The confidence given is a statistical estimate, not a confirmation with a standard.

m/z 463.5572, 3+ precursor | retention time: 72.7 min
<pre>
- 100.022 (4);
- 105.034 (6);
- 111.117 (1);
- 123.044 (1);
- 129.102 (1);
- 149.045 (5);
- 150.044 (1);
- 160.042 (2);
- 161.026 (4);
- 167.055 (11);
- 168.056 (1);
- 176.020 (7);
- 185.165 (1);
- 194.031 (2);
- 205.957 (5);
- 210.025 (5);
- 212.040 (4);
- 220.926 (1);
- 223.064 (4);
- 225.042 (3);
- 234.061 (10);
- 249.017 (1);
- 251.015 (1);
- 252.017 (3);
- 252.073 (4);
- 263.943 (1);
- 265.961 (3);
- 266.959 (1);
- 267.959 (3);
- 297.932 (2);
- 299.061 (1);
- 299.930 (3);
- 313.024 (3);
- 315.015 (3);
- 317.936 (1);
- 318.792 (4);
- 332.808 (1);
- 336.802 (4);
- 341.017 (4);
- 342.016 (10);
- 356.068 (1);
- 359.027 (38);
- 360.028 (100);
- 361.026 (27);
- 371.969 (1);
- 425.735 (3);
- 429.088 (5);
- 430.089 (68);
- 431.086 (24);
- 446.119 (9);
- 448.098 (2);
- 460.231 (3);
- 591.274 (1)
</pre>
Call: KNWPNTGMGMPR
Assignment confidence: weak
Interpreted peaks: 460.231 y4; 591.274 y5

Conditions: Organisms in this study: Leishmania tarentolae and Trypanosoma cruzi strain CL Brener. Peptides were generated by digestion with trypsin. Run on Q Exactive.